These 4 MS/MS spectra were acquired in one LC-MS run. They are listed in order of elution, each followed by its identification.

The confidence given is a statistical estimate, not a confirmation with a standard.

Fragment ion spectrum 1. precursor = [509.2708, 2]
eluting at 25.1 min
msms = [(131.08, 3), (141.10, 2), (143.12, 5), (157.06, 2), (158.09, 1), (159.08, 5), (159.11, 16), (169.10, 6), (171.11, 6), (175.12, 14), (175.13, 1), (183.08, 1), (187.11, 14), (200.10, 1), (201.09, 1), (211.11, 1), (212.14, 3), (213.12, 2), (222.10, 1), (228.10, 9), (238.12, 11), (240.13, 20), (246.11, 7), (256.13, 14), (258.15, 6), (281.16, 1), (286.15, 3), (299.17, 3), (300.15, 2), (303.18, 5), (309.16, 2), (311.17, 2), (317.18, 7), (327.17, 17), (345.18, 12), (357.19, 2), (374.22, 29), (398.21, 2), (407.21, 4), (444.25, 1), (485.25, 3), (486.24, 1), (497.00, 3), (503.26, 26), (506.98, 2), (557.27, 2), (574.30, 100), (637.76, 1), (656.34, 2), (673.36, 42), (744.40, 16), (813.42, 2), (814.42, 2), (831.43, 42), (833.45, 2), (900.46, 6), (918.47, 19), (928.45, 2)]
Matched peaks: y5 (574.30), y8 (831.43), y6 (673.36), y3 (374.22), y4 (503.26), internal-SAV-H2O (240.13), y9 (918.47), b4-H2O (327.17), a2 (159.11), y7 (744.40), b3-H2O (256.13), b2 (187.11), y1 (175.12), b4 (345.18), internal-SSA-H2O (228.10), a4 (317.18), internal-SSA (246.11), internal-AV (171.11), internal-SAV (258.15), b2-H2O (169.10), y9-H2O (900.46), y2 (303.18), internal-SA (159.08), internal-AV-CO (143.12), y8-H2O++ (407.21), internal-SA-CO (131.08), y4-H2O (485.25), y2-NH3 (286.15), y5-NH3 (557.27), y8-NH3 (814.42), y3-NH3 (357.19), internal-VAE (300.15), y6-NH3 (656.34), y8-H2O (813.42), internal-AE-H2O (183.08), internal-AQ (200.10), y4-NH3 (486.24), b5 (444.25), y1-NH3 (158.09), internal-AE (201.09)
Leading candidate: VSSAVAEAQR (prob. 0.99)
Mods: none | Calculated monoisotopic mass: 1016.5251 Da

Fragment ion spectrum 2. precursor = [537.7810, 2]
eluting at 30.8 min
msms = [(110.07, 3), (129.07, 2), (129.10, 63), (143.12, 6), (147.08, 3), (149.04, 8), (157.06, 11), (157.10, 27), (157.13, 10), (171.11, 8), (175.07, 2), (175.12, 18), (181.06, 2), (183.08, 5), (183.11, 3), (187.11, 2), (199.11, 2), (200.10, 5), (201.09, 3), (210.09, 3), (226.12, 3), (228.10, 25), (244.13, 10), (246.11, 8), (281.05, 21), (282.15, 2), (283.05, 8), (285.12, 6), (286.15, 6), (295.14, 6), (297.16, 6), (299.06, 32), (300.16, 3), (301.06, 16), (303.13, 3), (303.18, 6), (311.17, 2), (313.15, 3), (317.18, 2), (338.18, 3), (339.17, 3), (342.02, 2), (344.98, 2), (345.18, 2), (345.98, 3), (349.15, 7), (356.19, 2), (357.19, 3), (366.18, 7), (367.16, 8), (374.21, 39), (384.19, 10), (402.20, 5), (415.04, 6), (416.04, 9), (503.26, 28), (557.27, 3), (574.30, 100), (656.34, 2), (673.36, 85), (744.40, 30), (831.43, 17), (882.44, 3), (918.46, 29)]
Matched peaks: y5 (574.30), y6 (673.36), a2 (129.10), y3 (374.21), y7 (744.40), y9 (918.46), y4 (503.26), b2 (157.10), internal-SSA-H2O (228.10), y1 (175.12), y8 (831.43), internal-SS-H2O (157.06), b3 (244.13), b5-H2O (384.19), internal-SSA (246.11), internal-AV (171.11), internal-AV-CO (143.12), y2 (303.18), y2-NH3 (286.15), b5 (402.20), internal-AQ (200.10), internal-AE-H2O (183.08), b3-H2O (226.12), y3-NH3 (357.19), y5-NH3 (557.27), internal-VAE (300.16), internal-SS-CO (147.08), internal-AE (201.09), b4-H2O (313.15), internal-VAE-H2O (282.15), internal-SS (175.07), internal-VS (187.11), y6-NH3 (656.34)
Leading candidate: GVSSAVAEAQR (prob. 0.99)
Mods: none | Calculated monoisotopic mass: 1073.5465 Da

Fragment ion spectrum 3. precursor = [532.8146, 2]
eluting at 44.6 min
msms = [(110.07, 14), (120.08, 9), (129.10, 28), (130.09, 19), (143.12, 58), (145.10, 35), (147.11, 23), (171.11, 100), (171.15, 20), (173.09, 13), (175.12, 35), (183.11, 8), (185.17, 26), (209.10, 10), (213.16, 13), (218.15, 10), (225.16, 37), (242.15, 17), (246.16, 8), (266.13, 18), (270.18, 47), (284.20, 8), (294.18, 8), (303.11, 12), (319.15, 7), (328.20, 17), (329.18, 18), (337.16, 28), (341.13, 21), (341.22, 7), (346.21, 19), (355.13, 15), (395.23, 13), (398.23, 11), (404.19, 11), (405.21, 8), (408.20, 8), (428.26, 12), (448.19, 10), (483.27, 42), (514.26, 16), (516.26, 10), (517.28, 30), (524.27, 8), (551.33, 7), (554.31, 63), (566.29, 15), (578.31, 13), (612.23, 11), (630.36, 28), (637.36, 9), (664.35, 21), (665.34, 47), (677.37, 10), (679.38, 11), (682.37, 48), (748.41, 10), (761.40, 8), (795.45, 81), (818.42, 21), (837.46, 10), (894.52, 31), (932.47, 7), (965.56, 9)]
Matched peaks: b2 (171.11), y7 (795.45), y5 (554.31), a2 (143.12), y6 (682.37), b3 (270.18), y6-NH3 (665.34), y4 (483.27), y8 (894.52), internal-QAH (337.16), y1-H2O (129.10), internal-VL-CO (185.17), y1 (147.11), y3 (346.21), y1-NH3 (130.09), y3-NH3 (329.18), internal-HQ (266.13), y3-H2O (328.20), internal-LQ (242.15), imm(H) (110.07), internal-VL (213.16), y7++ (398.23), y2 (218.15), internal-AH (209.10), y9 (965.56), internal-AHQA (408.20), internal-AVL (284.20), internal-VLQ (341.22)
Leading candidate: VAVLQAHQAK (prob. 0.99)
Mods: none | Calculated monoisotopic mass: 1063.6138 Da
Probably mixed in: MNGMLLNDR (2+, m/z 532.25): y1 (175.12), b3 (303.11), y3 (404.19), y4 (517.28), y5 (630.36), y6 (761.40), y7 (818.42)

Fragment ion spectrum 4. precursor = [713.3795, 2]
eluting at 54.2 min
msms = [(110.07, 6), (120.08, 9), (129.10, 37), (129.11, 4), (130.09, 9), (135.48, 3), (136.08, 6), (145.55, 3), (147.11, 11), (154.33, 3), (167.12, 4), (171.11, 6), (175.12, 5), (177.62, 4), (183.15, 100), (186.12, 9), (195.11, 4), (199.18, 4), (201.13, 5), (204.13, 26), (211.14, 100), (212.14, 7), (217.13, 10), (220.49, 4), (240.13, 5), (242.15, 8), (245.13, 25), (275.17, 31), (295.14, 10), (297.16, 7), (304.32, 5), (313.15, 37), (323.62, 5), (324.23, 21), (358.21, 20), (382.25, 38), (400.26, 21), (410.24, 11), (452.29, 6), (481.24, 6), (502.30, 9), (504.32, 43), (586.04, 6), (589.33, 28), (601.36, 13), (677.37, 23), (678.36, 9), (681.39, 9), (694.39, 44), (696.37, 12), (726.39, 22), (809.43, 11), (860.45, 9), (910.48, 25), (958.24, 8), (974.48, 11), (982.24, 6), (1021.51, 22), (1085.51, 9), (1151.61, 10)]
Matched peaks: b2 (211.14), a2 (183.15), y1-H2O (129.10), y3 (275.17), y6 (589.33), y2 (204.13), y9-CH4SO (910.48), y7 (726.39), b3 (324.23), y9 (974.48), y1 (147.11), y8-CH4SO (809.43), b10 (1151.61), y1-NH3 (130.09), prec-CH4SO++ (681.39), y2-H2O (186.12), y10-NH3 (1085.51), y5 (502.30), internal-IQ (242.15), b4 (452.29), imm(H) (110.07)
Leading candidate: PLIQTM(ox)HSNLAGK (prob. 0.99)
Mods: oxidation on M6 | Calculated monoisotopic mass: 1424.7446 Da

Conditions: The sample derives from Homo sapiens. MS2 fragmentation method: HCD.